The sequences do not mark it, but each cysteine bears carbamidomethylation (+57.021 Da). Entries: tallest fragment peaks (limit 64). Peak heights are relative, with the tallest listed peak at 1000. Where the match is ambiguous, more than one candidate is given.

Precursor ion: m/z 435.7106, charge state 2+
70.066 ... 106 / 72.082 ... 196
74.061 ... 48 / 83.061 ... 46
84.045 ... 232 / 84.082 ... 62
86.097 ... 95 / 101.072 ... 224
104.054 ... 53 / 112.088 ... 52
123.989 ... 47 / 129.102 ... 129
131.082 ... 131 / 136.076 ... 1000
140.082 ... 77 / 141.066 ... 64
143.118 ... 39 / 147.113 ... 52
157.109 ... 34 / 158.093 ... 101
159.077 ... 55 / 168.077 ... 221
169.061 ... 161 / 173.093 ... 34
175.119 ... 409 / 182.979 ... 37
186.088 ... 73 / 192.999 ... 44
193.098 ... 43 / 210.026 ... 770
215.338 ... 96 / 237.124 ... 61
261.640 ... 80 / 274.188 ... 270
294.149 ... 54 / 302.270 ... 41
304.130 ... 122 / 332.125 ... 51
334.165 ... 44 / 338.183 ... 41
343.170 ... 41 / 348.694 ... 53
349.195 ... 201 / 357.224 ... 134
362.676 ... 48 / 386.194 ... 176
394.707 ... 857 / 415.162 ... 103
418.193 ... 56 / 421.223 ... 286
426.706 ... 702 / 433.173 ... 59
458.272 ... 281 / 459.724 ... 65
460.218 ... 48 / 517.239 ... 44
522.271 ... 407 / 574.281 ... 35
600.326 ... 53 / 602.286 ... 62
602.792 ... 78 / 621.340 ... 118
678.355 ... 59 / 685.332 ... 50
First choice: QGYTM[Oxidation]VR 99%
PTMs: oxidation on M5; Elemental formula: C36H59N11O12S; Monoisotopic mass: 869.4065 Da; Precursor mass error: +0.1 ppm; Cleavages seen: 5 of 6; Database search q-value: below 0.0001; From protein: Ribosomal protein L15 (Esi_0005_0174, D8LNT0); Protein positions: 57-63; Protein's organism: Ectocarpus siliculosus; Observed mass: 869.407 Da; Stretches of unproven order: Q1-G2
Peaks accounted for: {"Imm-V": 72.082, "Imm-T": 74.061, "Imm-Q-NH3": 84.045, "a1": 101.072, "Imm-M": 104.054, "Imm-R-NH3": 112.088, "Imm-Y": 136.076, "y1-H2O": 157.109, "a2": 158.093, "b2-H2O": 168.077, "b2-NH3": 169.061, "y1": 175.119, "b2": 186.088, "y4^2": 261.640, "y2": 274.188, "b3-NH3": 332.125, "y5-H2O^2": 334.165, "y5^2": 343.170, "y3-CH4SO": 357.224, "y6-H2O^2": 362.676, "y3": 421.223, "p-H2O^2": 426.706, "b4-NH3": 433.173, "y4-CH4SO": 458.272, "y4": 522.271, "y5-CH4SO": 621.340, "y6-CH4SO": 678.355, "y5": 685.332}

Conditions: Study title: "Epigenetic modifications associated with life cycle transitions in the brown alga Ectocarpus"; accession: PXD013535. Derived from Ectocarpus siliculosus. Experimental condition: strain: Ec32; material: histones from isolated nuclei; extract: acid-extracted histones, SDS-PAGE gel band, protease digest. The proteins underwent trypsin digestion. Spectra from Q Exactive HF-X, fragmentation method HCD.